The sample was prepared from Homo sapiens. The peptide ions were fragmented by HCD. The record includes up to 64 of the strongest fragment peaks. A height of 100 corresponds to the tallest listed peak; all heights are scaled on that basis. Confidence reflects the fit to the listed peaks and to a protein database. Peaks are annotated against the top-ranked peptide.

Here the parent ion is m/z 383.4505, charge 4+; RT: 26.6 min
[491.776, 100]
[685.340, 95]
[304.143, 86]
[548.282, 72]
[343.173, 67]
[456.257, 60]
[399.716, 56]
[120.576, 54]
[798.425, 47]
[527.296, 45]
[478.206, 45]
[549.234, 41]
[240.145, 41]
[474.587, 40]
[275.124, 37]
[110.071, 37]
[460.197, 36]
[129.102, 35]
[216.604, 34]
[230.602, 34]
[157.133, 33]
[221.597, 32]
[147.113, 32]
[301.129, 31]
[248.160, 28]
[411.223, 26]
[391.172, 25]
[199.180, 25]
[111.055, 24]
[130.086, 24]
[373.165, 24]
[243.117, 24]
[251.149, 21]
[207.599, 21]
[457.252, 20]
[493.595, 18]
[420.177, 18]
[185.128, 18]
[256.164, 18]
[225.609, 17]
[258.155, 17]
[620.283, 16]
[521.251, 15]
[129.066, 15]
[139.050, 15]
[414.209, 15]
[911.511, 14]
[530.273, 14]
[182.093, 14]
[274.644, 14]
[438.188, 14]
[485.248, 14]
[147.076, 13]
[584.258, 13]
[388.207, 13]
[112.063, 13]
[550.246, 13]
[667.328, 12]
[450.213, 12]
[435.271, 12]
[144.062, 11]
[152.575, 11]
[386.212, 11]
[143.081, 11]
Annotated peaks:
imm(H) 110.071
y1-H2O+ 129.102
y1-NH3+ 130.086
int AA 143.081
b2-NH3++ 144.062
y1+ 147.113
b2++ 152.575
int AL-CO 157.133
int AL 185.128
b4-H2O++ 230.602
b2-CH4SO+ 240.145
y2+ 248.160
int IH 251.149
int AAL 256.164
y4++ 274.644
b5++ 275.124
int HY 301.129
b2+ 304.143
y5++ 343.173
b3-H2O+ 373.165
int IHH 388.207
b3+ 391.172
y6++ 399.716
y3+ 411.223
b4-CH4SO+ 414.209
int ALIH 435.271
int HHY 438.188
a4+ 450.213
y7++ 456.257
b4-H2O+ 460.197
b4+ 478.206
b5-CH4SO+ 485.248
y8++ 491.776
y9++ 527.296
y4-H2O+ 530.273
y4+ 548.282
b6+ 620.283
y5-H2O+ 667.328
y5+ 685.340
y6+ 798.425
y7+ 911.511
Candidate sequences:
1. RM[+15.9949]SSAALIHHYTK (confidence 99%)
PTMs: oxidation on M2 | Molecular formula: C66H107N21O19S | Matched intensity: 73% | Bond coverage: 11 of 12 | Species: Homo sapiens | Precursor neutral mass: 1529.773 Da | Order not shown by the fragments: R1-M2